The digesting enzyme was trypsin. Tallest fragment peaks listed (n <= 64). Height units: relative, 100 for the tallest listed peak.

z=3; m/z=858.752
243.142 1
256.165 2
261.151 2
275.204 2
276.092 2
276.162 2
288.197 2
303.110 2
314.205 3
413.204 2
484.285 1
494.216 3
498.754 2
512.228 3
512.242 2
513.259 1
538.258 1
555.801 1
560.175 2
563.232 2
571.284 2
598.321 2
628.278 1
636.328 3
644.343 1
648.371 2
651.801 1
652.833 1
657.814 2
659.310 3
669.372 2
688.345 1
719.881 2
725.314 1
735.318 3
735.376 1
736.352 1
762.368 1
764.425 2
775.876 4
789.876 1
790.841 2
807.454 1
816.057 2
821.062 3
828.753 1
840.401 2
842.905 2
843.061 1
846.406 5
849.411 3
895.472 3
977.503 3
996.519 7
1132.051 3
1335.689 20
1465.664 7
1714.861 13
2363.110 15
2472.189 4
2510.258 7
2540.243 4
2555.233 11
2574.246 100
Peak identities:
  275.204 y2
  314.205 b3
  498.754 y8++
  764.425 y6
  789.876 b13++
  821.062 y20+++
  840.401 b14++
  895.472 y7
  977.503 y16++
  996.519 y8
  1335.689 y11
  1465.664 b12
  2574.246 prec
Plausible peptides: {"IVTC(+57.02)M(+15.99)IFKDDPEITMFDLNKK": "90%"}
Molecular formula: C114H184N26O35S3
Share of listed intensity explained: 52%
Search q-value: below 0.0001
Measured neutral mass: 2573.234 Da
Order taken from the database: V2-T3, C4-M5, I6-D10, P11-E12, F16-N19